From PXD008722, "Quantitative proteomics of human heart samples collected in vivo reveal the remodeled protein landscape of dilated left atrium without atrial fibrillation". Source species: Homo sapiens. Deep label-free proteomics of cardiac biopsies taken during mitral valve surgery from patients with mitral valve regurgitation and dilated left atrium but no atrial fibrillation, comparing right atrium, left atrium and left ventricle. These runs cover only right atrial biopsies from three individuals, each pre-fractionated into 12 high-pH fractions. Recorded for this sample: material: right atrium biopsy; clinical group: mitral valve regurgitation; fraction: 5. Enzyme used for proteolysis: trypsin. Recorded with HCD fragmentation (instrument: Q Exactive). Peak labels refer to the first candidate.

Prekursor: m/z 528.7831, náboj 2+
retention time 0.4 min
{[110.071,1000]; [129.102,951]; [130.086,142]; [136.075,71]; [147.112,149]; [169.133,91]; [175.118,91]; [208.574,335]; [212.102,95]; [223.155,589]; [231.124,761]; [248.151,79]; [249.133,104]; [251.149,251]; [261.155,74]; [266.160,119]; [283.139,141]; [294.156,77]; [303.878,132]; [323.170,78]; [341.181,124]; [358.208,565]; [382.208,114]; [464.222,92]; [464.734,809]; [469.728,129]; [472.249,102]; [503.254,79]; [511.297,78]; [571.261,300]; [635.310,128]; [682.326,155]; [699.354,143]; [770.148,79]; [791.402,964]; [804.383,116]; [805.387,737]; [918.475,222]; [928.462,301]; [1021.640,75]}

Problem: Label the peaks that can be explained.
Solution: 147.112 y1, 261.155 y2, 358.208 y3, 472.249 y4, 635.310 y5, 791.402 y7, 928.462 y8, 464.734 y8²⁺, 266.160 b2, 699.354 b6, 129.102 y1-H2O, 130.086 y1-NH3, 341.181 y3-NH3, 248.151 b2-H2O, 249.133 b2-NH3, 682.326 b6-NH3, 212.102 internal NP, 294.156 internal HGV, 110.071 imm. H, 136.075 imm. Y

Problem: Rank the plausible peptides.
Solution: KHGVYNPNK
Est. probability: 99%
Other possibilities: none

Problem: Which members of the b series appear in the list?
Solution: b2 and b6.

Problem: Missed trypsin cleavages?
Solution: 1, on the C-terminal side of K1.

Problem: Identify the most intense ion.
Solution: m/z 110.071 is imm. H: the immonium ion of histidine.